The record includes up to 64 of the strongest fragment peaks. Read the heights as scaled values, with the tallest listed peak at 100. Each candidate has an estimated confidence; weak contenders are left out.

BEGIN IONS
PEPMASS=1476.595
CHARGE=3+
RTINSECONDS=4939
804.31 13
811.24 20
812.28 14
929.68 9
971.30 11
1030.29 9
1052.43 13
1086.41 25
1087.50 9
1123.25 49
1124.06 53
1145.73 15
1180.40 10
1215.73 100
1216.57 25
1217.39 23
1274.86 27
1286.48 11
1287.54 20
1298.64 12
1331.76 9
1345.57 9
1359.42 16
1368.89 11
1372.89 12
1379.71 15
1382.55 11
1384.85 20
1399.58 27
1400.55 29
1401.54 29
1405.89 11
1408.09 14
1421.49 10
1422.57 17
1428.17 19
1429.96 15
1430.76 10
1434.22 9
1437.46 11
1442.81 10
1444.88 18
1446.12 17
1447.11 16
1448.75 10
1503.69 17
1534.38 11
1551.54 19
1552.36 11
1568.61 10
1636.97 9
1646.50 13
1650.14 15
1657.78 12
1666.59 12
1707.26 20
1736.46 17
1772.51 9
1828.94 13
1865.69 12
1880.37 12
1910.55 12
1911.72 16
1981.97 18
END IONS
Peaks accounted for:
- y16++, 929.68
- y18++ +MD, 1052.43
- y19++ +W, 1145.73
- y22++ +SGN, 1274.86
- y26++, 1503.69
- y27++ +E, 1568.61
- y28++ +Y, 1650.14
- y29++ +D, 1707.26
- y35+++, 1384.85
- b11, 1422.57
- y11-NH3, 1287.54
Interpretation: LYSEDYDEDYEDDLDSGNWMDSYDSTSNDVHMYLPTK (confidence 90%)
Monoisotopic mass: 4426.7478 Da | Intensity explained: 17% | Bond coverage: 9 of 36 | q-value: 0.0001 | Neutral mass: 4426.763 Da

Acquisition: The proteins had been digested by trypsin. Frag. method: CID. Fragments were measured at unit resolution, so match them within 0.5 m/z.